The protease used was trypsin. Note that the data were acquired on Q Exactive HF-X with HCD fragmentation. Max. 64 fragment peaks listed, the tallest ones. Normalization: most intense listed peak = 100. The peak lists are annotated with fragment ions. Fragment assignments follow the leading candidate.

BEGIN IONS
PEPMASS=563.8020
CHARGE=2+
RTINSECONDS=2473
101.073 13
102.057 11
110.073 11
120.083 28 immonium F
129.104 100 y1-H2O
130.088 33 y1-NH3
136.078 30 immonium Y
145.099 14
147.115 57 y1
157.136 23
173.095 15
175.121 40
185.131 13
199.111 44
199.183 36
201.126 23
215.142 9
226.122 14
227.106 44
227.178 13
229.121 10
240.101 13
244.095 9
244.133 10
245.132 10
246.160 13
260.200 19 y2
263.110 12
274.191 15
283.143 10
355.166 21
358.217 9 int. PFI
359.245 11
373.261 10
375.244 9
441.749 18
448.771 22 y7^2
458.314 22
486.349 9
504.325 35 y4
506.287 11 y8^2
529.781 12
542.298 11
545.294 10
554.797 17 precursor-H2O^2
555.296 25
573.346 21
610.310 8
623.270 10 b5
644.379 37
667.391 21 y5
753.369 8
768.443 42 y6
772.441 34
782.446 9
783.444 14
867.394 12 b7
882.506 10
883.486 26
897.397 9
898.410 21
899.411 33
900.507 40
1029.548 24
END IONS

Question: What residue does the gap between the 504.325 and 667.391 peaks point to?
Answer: The distance between the peaks is 163.066, which fits the residue mass of tyrosine (Y), 163.063.

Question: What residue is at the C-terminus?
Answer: Lysine (K).

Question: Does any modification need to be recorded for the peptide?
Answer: No modifications to list.

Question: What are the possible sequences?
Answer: DDKTYPFIK [almost certain]

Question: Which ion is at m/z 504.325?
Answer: At m/z 504.325: y4, corresponding to the last 4 residues (PFIK), charge 1+.